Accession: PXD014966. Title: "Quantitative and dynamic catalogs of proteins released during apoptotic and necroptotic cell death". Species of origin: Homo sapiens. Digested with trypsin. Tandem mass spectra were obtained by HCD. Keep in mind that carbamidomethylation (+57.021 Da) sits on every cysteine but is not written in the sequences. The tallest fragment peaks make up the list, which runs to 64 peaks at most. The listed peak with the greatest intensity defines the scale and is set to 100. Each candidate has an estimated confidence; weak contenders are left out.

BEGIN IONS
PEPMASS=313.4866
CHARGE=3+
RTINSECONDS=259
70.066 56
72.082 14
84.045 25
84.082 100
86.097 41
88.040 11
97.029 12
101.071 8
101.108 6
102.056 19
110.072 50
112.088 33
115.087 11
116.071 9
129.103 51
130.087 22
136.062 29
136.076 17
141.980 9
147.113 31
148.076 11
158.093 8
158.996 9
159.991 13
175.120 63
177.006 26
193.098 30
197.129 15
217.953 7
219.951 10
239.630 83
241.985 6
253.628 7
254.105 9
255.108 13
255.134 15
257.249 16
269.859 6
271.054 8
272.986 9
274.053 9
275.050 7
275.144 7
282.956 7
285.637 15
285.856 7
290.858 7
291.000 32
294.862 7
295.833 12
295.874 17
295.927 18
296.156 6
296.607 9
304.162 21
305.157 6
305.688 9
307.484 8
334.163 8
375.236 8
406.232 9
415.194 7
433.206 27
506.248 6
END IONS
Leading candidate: DRPHEER 99%
Elemental formula: C37H59N15O14
Calculated monoisotopic mass: 937.4366 Da
Precursor mass error: +1.5 ppm
Backbone bonds with an ion: 6 of 6
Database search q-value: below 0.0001
Source protein: Core-binding factor subunit beta (CBFB, Q13951)
Protein positions: 34-40
Taxon: Homo sapiens
Order not fixed by the main ion series: none
Peak annotations:
70.066 imm P
84.045 imm E-18
88.040 a1
102.056 imm E
110.072 imm H
112.088 imm R-17
158.093 y1-17
175.120 y1
253.628 b4^2
255.108 b2-17
275.144 y6^3
285.637 y4^2
304.162 y2
307.484 precursor-18^3
334.163 y5^2
415.194 y3-18
433.206 y3
506.248 b4